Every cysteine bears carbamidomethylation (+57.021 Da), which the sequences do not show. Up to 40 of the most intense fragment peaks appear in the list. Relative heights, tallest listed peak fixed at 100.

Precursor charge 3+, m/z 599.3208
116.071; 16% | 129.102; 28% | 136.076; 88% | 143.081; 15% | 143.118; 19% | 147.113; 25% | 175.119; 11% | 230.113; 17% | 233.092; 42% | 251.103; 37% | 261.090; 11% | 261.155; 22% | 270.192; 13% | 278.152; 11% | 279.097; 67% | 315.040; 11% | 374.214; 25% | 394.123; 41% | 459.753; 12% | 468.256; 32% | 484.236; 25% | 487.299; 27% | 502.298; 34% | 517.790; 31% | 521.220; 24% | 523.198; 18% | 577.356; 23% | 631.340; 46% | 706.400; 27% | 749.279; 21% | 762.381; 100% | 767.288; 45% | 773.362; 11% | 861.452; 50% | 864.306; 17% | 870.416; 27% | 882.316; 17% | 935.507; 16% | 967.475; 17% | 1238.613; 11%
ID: LRHGLETQVMELQNK 99%
Formula: C76H130N24O24S
Explained intensity: 40%
Backbone bonds with an ion: 9 of 14
Taxon: Homo sapiens
Measured neutral mass: 1794.941 Da
Stretches of unproven order: L1-R2, H3-L5, T7-Q8, L12-Q13
Matched peaks:
y1 147.113
y2 261.155
y4 502.298
y5 631.340
y6 762.381
y7 861.452
b2 270.192
b5 577.356
b6 706.400
b8 935.507
b8^2+ 468.256
b9^2+ 517.790
y1-H2O 129.102

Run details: Species: Homo sapiens. The data were collected using HCD fragmentation.